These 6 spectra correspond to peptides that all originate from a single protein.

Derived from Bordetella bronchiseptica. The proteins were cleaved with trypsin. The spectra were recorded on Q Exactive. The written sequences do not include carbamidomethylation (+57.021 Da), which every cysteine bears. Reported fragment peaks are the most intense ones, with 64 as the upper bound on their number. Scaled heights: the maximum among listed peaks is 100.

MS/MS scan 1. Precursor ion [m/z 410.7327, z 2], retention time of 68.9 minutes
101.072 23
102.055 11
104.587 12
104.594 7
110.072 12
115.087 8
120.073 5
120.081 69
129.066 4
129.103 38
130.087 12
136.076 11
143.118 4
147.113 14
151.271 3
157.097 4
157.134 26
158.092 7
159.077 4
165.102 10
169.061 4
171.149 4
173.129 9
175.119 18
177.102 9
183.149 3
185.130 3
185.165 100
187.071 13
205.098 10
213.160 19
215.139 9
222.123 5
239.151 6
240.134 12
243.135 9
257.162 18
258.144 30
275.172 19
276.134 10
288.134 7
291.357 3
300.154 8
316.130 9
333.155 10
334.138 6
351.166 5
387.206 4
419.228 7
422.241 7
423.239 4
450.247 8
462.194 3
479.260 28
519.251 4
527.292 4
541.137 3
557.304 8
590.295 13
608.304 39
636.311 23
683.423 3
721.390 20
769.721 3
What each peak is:
ion	m/z
y(1)	147.113
y(2)	275.172
y(3)	422.241
y(4)	479.260
y(4) 2+	240.134
y(5)	608.304
y(6)	721.390
b(2)	213.160
y(1)-H2O	129.103
y(1)-NH3	130.087
y(2)-H2O	257.162
y(2)-NH3	258.144
y(5)-H2O	590.295
a(2)	185.165
int. EG-CO	159.077
int. EG-H2O	169.061
int. GF-CO	177.102
int. EG	187.071
int. GF	205.098
int. LE-CO	215.139
int. LE	243.135
int. FQ	276.134
int. LEG	300.154
int. EGF-H2O	316.130
int. GFQ	333.155
int. EGF	334.138
imm(Q)	101.072
imm(E)	102.055
imm(F)	120.081
Putative peptide: VLEGFQK (confidence 99%)

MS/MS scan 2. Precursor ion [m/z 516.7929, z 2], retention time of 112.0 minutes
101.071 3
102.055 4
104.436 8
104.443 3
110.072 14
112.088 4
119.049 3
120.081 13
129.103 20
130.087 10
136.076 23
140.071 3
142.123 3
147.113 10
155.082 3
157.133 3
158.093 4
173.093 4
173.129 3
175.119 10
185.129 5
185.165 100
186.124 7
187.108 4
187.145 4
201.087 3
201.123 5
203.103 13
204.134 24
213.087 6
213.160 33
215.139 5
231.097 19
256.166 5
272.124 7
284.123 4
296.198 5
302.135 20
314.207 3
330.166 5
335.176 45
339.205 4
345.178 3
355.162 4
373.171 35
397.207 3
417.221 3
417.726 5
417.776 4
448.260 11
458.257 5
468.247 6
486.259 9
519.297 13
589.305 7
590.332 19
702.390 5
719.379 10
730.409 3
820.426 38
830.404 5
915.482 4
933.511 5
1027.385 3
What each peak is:
ion	m/z
y(1)	147.113
y(2)	204.134
y(3)	335.176
y(4)	448.260
y(5)	519.297
y(6)	590.332
y(7)	719.379
y(8)	820.426
y(9)	933.511
b(2)	213.160
b(3)	314.207
y(1)-H2O	129.103
y(1)-NH3	130.087
y(2)-H2O	186.124
y(2)-NH3	187.108
y(9)-H2O 2+	458.257
b(3)-H2O	296.198
a(2)	185.165
int. AI-CO	157.133
int. EA-CO	173.093
int. AI	185.129
int. LT-CO	187.145
int. EA	201.087
int. TE-CO	203.103
int. TE-H2O	213.087
int. LT	215.139
int. TE	231.097
int. AAI	256.166
int. EAA	272.124
int. TEA-H2O	284.123
int. TEA	302.135
int. TEAA	373.171
imm(E)	102.055
Putative peptide: VLTEAAIMGK (confidence 99%)

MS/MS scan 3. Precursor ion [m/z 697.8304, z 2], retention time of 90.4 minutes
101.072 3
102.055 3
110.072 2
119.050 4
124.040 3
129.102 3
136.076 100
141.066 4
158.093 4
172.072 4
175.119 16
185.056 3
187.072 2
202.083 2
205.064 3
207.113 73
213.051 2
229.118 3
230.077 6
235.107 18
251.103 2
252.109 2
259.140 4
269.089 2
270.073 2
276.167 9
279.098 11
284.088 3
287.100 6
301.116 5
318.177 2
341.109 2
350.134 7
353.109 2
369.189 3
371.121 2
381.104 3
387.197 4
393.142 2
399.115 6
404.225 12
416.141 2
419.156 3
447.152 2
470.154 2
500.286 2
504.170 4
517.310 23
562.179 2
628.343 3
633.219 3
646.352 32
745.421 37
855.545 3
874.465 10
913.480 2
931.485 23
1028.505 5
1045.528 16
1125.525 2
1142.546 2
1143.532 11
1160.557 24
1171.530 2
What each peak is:
ion	m/z
y(1)	175.119
y(2)	276.167
y(3)	404.225
y(4)	517.310
y(5)	646.352
y(6)	745.421
y(7)	874.465
y(8)	931.485
y(9)	1045.528
y(10)	1160.557
b(2)	235.107
b(3)	350.134
y(1)-NH3	158.093
y(2)-NH3	259.140
y(3)-NH3	387.197
y(4)-NH3	500.286
y(5)-H2O	628.343
y(8)-H2O	913.480
y(9)-NH3	1028.505
y(10)-H2O	1142.546
y(10)-NH3	1143.532
b(4)-NH3	447.152
b(5)-NH3	504.170
b(6)-NH3	633.219
a(2)	207.113
int. NG	172.072
int. GE	187.072
int. DN-CO	202.083
int. EV	229.118
int. DN	230.077
int. YD-CO	251.103
int. YD	279.098
int. DNG	287.100
int. NGE	301.116
int. YDN	393.142
int. DNGE	416.141
imm(Q)	101.072
imm(E)	102.055
imm(Y)	136.076
Putative peptide: AYDNGEVELQTR (confidence 99%)

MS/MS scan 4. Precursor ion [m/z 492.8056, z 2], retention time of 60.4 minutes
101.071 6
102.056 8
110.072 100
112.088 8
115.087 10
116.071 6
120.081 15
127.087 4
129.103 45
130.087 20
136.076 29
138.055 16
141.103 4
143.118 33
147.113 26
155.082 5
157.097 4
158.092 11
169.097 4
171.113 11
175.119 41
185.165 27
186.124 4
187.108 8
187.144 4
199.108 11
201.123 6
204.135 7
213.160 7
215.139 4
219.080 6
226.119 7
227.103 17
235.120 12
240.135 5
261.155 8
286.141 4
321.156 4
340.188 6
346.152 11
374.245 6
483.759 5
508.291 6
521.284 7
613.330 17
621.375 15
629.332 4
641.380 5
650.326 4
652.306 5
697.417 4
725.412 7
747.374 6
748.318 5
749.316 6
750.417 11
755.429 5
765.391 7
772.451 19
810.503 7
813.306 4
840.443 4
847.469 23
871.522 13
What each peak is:
ion	m/z
y(1)	147.113
y(6)	772.451
y(7)	871.522
b(2)	213.160
b(6)	725.412
y(1)-H2O	129.103
y(1)-NH3	130.087
y(6)-NH3	755.429
a(2)	185.165
a(6)	697.417
imm(Q)	101.071
imm(R-NH3)	112.088
Putative peptide: IVMRPQIK (confidence 95%)

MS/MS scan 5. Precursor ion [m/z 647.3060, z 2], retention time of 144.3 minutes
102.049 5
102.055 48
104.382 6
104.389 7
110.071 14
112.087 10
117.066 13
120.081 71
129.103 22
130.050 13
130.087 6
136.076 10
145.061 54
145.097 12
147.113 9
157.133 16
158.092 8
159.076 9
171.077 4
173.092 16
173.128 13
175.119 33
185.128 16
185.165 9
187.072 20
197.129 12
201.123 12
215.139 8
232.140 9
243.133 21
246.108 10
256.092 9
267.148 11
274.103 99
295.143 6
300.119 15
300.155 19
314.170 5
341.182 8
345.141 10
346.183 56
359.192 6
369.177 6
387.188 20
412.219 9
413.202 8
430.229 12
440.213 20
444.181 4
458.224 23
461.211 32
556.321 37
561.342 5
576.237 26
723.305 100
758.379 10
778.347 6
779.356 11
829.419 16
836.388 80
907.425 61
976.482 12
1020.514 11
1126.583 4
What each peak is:
ion	m/z
y(1)	175.119
y(2)	232.140
y(3)	346.183
y(4)	461.211
y(5)	576.237
y(6)	723.305
y(7)	836.388
y(8)	907.425
y(9)	1020.514
b(2)	145.061
b(3)	274.103
b(4)	387.188
b(5)	458.224
y(1)-NH3	158.092
y(4)-NH3	444.181
b(3)-H2O	256.092
b(4)-H2O	369.177
b(5)-H2O	440.213
a(2)	117.066
a(3)	246.108
a(4)	359.192
a(5)	430.229
int. LA-CO	157.133
int. GE-CO	159.076
int. LA	185.128
int. GE	187.072
int. EL-CO	215.139
int. EL	243.133
int. GEL	300.155
int. ELA	314.170
imm(E)	102.055
imm(R-NH3)	112.087
imm(F)	120.081
Putative peptide: SGELAIFDDNGR (confidence 99%)

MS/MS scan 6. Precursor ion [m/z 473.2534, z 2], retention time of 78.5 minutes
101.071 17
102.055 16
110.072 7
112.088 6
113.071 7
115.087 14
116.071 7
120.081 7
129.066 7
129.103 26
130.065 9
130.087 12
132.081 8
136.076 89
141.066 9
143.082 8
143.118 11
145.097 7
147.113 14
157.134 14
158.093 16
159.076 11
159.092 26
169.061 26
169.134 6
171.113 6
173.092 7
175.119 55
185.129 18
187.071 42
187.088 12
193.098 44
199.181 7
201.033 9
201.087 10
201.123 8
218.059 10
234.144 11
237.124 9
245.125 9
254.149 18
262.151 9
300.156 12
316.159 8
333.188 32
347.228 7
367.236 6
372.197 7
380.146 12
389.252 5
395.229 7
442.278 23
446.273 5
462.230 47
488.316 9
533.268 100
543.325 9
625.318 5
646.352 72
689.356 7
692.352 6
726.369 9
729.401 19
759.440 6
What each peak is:
ion	m/z
y(1)	175.119
y(2)	262.151
y(3)	333.188
y(4)	462.230
y(5)	533.268
y(6)	646.352
y(7)	759.440
b(2)	187.071
b(3)	300.156
y(1)-NH3	158.093
y(2)-NH3	245.125
y(3)-NH3	316.159
b(2)-H2O	169.061
b(4)-H2O	395.229
a(1)	102.055
a(2)	159.076
int. GI-CO	143.118
int. LA-CO	157.134
int. GI	171.113
int. AE-CO	173.092
int. LA	185.129
int. AE	201.087
imm(R-NH3)	112.088
Putative peptide: EGILAEASR (confidence 99%)

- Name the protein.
  DNA-directed RNA polymerase subunit beta' (rpoC, Q7WRD8).

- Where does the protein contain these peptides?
  VLEGFQK (223-229), AYDNGEVELQTR (536-547), EGILAEASR (651-659), SGELAIFDDNGR (980-991), IVMRPQIK (1072-1079), VLTEAAIMGK (1330-1339).

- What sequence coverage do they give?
  58 of 1414 amino acid residues (4%).